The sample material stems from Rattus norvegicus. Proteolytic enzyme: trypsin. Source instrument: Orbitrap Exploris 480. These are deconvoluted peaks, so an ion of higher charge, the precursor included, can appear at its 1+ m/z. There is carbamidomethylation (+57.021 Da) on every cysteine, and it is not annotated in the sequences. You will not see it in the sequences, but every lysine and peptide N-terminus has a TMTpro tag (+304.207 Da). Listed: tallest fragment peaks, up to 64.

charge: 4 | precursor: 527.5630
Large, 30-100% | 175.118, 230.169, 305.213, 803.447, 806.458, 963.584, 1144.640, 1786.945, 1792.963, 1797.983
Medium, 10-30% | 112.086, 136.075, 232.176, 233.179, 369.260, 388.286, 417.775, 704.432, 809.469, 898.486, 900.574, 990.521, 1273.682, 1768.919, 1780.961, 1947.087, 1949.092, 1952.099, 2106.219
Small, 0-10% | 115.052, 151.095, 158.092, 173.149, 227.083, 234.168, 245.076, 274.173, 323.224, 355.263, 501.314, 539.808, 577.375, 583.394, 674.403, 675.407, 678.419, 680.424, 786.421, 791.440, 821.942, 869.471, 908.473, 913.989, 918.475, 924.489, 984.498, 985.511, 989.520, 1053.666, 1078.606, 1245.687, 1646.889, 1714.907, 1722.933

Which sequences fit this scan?
KYEDEINKR
ID confidence: very strong

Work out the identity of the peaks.
175.118 (y1), 417.775 (y4++), 963.584 (y5), 1078.606 (y6), 539.808 (y6++), 369.260 (b1++), 900.574 (b2), 1144.640 (b4), 1273.682 (b5), 158.092 (y1-NH3), 704.432 (y3-NH3), 1245.687 (a5), 112.086 (R-NH3 immonium), 136.075 (Y immonium), 305.213 (intact tag)

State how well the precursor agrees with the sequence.
Theoretical m/z = 527.5636, thus error = -1.2 ppm.

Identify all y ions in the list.
y1, y4, y5 and y6.

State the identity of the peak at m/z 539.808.
It is y6++ at m/z 539.808: the last 6 residues (DEINKR), charge 2+.